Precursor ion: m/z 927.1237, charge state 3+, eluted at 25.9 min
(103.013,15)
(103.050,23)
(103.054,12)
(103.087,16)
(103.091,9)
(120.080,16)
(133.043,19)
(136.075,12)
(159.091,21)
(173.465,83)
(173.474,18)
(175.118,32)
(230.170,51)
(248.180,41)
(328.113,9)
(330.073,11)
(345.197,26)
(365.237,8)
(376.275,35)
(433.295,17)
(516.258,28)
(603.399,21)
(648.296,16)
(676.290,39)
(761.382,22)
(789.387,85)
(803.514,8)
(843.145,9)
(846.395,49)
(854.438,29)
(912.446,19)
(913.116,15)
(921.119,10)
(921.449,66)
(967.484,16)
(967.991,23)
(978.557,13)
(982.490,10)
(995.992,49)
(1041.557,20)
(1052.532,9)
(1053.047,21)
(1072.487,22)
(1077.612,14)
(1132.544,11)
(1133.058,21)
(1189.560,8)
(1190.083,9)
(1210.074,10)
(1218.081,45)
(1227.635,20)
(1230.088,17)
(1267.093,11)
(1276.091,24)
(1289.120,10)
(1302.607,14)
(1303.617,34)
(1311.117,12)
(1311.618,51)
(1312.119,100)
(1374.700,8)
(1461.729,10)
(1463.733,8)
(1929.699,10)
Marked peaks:
- y1 +R, 175.118
- y14++, 854.438
- y16++ +PE, 967.484
- y18++ +IG, 1052.532
- y19++ +C[+57.0215], 1132.544
- y20++ +N, 1189.560
- y21++ +G, 1218.081
- b1 +[+229.1629]-N[+0.9840], 345.197
- b3 +GN, 516.258
- b4 +C[+57.0215], 676.290
- b6 +IG, 846.395
- b8 +PE, 1072.487
- b15++, 995.992
- y9-NH3, 1041.557
- y10-NH3, 1227.635
- y11-NH3, 1374.700
- y12-NH3, 1461.729
- a4, 648.296
- precursor-H2O+++, 921.119
- precursor-NH3+++, 921.449
- imm(F), 120.080
- imm(C(cam)), 133.043
- imm(W), 159.091
- tag ion, 230.170
- y16++ isotope, 967.991
Candidate peptides: {"[+229.1629]-N[+0.9840]GNC[+57.0215]IGPETQSFWLRPNAQGFR": "good, 90%"}
Modifications: a TMT 6/10/11-plex tag on the N-terminus, deamidation on N1 and carbamidomethylation on C4
Elemental formula: C119[13C]4H184N35[15N]O36S
Calculated monoisotopic mass: 2778.3499 Da
Explained intensity: 42%
Bond coverage: 8 of 21
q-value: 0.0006
Source protein: beta-glucosidase (CTHT_0070390, G0SHK8)
Organism: Chaetomium thermophilum
Precursor neutral mass: 2778.349 Da

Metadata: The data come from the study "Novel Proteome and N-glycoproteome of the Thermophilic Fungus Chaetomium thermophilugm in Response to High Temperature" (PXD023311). The sample is from Thermochaetoides thermophila. Conditions of this sample: strain: CGMCC 3.17990; material: mycelium; medium: CCM medium; time: 3 days growth; temperature: 30, 50 and 55 °C mixed in one TMT set; fraction: 14. The protein sample was treated with trypsin for digestion. Instrument: Q Exactive Plus (fragmentation by HCD).